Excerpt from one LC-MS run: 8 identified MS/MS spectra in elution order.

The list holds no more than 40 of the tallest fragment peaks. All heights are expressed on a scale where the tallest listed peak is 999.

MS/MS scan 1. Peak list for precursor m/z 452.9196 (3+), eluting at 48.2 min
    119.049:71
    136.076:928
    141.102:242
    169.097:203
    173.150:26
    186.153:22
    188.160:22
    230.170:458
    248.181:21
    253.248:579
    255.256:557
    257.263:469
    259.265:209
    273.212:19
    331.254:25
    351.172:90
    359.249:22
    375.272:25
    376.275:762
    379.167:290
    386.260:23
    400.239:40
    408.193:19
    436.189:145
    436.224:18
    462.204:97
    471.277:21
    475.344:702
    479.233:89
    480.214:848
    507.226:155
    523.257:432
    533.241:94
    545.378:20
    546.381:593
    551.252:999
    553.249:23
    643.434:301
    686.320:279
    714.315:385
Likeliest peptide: [+229.1629]-C[+45.9877]TAYPAVK[+229.1629]
Chance of being right: 90%
Fragment matches: 551.252: b3, 136.076: imm(Y), 480.214: b2, 376.275: y1, 475.344: y2, 546.381: y3, 230.170: whole tag, 523.257: a3, 714.315: b4, 643.434: y4, 379.167: b1, 686.320: a4, 141.102: internal PA-CO, 169.097: internal PA, 462.204: b2-H2O, 533.241: b3-H2O, 351.172: a1, 359.249: y1-NH3

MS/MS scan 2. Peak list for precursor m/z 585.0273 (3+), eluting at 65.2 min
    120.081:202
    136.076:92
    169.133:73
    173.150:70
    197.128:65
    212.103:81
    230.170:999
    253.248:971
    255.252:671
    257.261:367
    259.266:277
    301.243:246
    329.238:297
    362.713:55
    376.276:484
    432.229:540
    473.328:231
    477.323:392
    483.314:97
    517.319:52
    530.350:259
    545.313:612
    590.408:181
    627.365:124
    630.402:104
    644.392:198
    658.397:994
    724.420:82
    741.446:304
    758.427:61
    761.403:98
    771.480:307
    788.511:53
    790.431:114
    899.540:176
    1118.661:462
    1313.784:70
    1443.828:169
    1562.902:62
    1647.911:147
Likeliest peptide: [+229.1629]-SDILIQIPNGPK[+229.1629]
Chance of being right: 99%
Fragment matches: 230.170: whole tag, 658.397: b4, 545.313: b3, 432.229: b2, 376.276: y1, 771.480: b5, 741.446: y5, 530.350: y3, 473.328: y2, 644.392: y4, 899.540: b6, 627.365: y4-NH3, 630.402: a4, 724.420: y5-NH3, 212.103: internal PN, 362.713: y5-NH3++, 517.319: a3

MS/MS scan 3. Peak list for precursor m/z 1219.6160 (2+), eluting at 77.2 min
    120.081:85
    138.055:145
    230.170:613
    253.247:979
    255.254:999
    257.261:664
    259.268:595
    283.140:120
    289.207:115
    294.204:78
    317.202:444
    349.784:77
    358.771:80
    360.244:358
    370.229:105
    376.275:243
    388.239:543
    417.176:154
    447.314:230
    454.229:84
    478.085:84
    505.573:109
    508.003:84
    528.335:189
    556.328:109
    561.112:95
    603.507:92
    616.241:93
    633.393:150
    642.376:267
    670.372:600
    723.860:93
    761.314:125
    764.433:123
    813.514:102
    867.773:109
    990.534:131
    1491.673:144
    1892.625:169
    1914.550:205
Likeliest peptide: [+229.1629]-SAPANPFGDAFSGPEMWAK[+229.1629]
Chance of being right: 99%
Fragment matches: 230.170: whole tag, 670.372: b5, 388.239: b2, 317.202: b1, 360.244: a2, 642.376: a5, 376.275: y1, 447.314: y2, 528.335: a4, 417.176: internal PFGD, 633.393: y3, 990.534: y6, 764.433: y4, 283.140: internal PAN, 289.207: a1, 556.328: b4, 370.229: b2-H2O, 120.081: imm(F)

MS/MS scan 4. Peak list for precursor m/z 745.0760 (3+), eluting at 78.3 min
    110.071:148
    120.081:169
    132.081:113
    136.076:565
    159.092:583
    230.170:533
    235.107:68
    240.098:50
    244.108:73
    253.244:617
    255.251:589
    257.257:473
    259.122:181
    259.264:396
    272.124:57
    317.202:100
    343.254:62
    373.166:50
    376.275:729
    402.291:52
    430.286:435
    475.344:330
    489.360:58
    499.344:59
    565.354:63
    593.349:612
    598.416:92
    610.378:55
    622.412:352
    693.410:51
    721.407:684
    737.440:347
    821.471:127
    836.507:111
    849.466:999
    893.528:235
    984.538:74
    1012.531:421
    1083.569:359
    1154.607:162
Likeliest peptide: [+229.1629]-SLYQQYAAWGVDFVK[+229.1629]
Chance of being right: 99%
Fragment matches: 849.466: b5, 376.275: y1, 721.407: b4, 593.349: b3, 159.092: imm(W), 136.076: imm(Y), 230.170: whole tag, 430.286: b2, 1012.531: b6, 1083.569: b7, 622.412: y3, 737.440: y4, 475.344: y2, 893.528: y6, 120.081: imm(F), 1154.607: b8, 821.471: a5, 836.507: y5, 317.202: b1, 984.538: a6, 244.108: internal WG, 235.107: internal YA, 565.354: a3, 272.124: internal GVD, 402.291: a2, 693.410: a4

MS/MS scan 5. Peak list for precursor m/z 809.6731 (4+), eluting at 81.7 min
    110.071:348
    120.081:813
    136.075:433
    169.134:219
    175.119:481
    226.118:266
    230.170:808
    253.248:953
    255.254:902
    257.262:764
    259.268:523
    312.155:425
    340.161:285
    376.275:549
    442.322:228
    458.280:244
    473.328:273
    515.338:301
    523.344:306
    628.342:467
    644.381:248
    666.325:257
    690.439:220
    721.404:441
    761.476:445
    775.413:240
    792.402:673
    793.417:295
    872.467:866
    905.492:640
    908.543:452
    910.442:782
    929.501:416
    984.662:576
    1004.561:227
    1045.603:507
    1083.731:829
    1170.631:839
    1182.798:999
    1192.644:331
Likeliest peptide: [+229.1629]-TLAENGGLNAMEIISSLYAEHASGNSK[+229.1629]
Chance of being right: 90%
Fragment matches: 872.467: b7, 1170.631: b10, 230.170: whole tag, 376.275: y1, 721.404: y5, 136.075: imm(Y), 929.501: y7, 110.071: imm(H), 515.338: b3, 644.381: b4, 775.413: y6-NH3

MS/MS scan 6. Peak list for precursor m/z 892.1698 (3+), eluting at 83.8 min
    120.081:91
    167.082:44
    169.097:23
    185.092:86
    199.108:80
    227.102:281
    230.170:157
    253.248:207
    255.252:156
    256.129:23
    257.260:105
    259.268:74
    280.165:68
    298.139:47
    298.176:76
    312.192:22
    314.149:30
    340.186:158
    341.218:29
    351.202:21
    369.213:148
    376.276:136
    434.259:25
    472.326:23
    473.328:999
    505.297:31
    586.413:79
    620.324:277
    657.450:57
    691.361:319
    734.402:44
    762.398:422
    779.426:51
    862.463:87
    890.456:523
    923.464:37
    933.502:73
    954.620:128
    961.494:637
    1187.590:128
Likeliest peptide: [+229.1629]-GFADAAQAPELFTTAPSLAIPK[+229.1629]
Chance of being right: 99%
Fragment matches: 473.328: y2, 961.494: b8, 890.456: b7, 762.398: b6, 691.361: b5, 227.102: internal PE, 620.324: b4, 340.186: internal PEL, 230.170: whole tag, 369.213: internal APSL, 376.276: y1, 954.620: y7, 1187.590: b10, 120.081: imm(F), 862.463: a7, 185.092: internal PS, 199.108: internal PE-CO, 586.413: y3, 298.176: internal PSL, 933.502: a8, 280.165: internal PSL-H2O, 657.450: y4, 298.139: internal APE, 167.082: internal PS-H2O, 734.402: a6, 505.297: b3, 434.259: b2, 256.129: internal APS, 169.097: internal AP

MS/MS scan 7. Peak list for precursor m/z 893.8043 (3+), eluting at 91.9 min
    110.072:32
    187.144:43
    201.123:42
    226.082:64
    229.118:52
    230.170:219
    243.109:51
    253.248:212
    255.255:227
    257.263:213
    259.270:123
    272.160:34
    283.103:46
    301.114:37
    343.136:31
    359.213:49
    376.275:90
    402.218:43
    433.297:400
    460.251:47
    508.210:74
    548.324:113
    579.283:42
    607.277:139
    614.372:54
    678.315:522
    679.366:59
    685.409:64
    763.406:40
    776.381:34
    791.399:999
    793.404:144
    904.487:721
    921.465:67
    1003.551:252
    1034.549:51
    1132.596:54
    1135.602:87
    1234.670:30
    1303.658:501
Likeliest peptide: [+229.1629]-EC[+45.9877]VALLVENGAAVTLQNMDGK[+229.1629]
Chance of being right: 90%
Fragment matches: 791.399: b5, 904.487: b6, 678.315: b4, 1303.658: b10, 433.297: y2, 1003.551: b7, 230.170: whole tag, 793.404: y5, 607.277: b3, 548.324: y3, 376.275: y1, 1135.602: y8, 508.210: b2, 921.465: y6, 679.366: y4, 1132.596: b8, 229.118: internal VE, 243.109: internal QN, 1034.549: y7, 359.213: b1, 283.103: internal ENG-H2O, 579.283: a3, 201.123: internal VT, 763.406: a5, 301.114: internal ENG, 272.160: internal AVT, 776.381: y5-NH3, 1234.670: y9

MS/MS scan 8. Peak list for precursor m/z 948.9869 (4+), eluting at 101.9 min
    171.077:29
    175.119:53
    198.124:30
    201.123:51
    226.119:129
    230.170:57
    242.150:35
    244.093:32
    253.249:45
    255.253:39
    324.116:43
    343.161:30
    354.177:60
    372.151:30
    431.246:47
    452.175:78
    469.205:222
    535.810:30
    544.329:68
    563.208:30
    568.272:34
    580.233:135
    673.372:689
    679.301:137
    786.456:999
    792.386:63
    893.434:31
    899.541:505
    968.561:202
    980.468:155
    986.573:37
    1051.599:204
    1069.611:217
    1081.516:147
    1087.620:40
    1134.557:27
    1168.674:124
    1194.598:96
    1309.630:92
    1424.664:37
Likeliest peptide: [+229.1629]-NSIELLSTVLSSSPQQDVLQDDLTSTLVQQC[+45.9877]R
Chance of being right: 90%
Fragment matches: 786.456: b5, 673.372: b4, 899.541: b6, 469.205: internal PQQD, 1069.611: b8-H2O, 968.561: b7-H2O, 980.468: y8, 1081.516: y9, 679.301: y5, 580.233: y4, 226.119: internal PQ, 1168.674: b9-H2O, 1194.598: y10, 1309.630: y11, 452.175: y3, 544.329: b3, 792.386: y6, 354.177: internal PQQ, 230.170: whole tag, 175.119: y1, 201.123: internal SI, 431.246: b2, 324.116: y2, 1087.620: b8, 986.573: b7, 1424.664: y12, 242.150: internal LQ, 568.272: internal PQQDV, 244.093: internal QD, 893.434: y7, 563.208: y4-NH3, 343.161: internal QDV, 372.151: internal QQD, 198.124: internal PQ-CO

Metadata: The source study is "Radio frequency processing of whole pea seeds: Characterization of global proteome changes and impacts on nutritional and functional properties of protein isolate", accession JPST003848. Sample origin: Lathyrus oleraceus subsp. oleraceus. Recorded for this sample: material: seed protein isolate. The proteins underwent trypsin digestion. Recorded on Q Exactive.